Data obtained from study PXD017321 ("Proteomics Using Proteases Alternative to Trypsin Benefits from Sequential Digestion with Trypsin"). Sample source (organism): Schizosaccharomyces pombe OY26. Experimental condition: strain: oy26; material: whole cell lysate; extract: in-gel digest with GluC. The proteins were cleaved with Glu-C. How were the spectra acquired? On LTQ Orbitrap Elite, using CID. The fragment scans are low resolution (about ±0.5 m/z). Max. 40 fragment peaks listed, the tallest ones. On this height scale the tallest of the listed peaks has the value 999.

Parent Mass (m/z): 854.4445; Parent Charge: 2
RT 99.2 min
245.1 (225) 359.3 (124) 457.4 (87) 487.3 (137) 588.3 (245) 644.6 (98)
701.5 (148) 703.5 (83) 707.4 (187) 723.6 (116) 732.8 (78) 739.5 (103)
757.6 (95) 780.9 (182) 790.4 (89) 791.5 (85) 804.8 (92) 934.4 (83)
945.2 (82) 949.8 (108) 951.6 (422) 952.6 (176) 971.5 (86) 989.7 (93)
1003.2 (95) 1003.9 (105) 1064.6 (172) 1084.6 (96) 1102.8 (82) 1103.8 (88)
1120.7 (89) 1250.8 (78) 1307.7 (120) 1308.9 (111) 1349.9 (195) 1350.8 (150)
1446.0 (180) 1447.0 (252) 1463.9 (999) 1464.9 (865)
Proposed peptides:
#1 ITSVGDAISYITKNPE	0.99
Modified residues: none; Elemental formula: C75H122N18O27; Calculated monoisotopic mass: 1706.8727 Da; Precursor error: +1.0 ppm; Cleavages seen: 9 of 15; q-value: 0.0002; Protein's organism: Schizosaccharomyces pombe; Neutral mass: 1706.874 Da; Order taken from the database: I1-V4, D6-A7, S9-Y10, P15-E16
Interpreted peaks: 245.1 = y2+, 359.3 = y3+, 487.3 = y4+, 588.3 = y5+, 701.5 = y6+, 951.6 = y8+, 1064.6 = y9+, 1250.8 = y11+, 1307.7 = y12+, 757.6 = b8+, 1120.7 = b11+, 1349.9 = b13+, 1463.9 = b14+, 732.8 = b14++, 934.4 = y8-NH3+, 739.5 = b8-H2O+, 952.6 = y8+ 13C, 1308.9 = y12+ 13C, 1350.8 = b13+ 13C, 1464.9 = b14+ 13C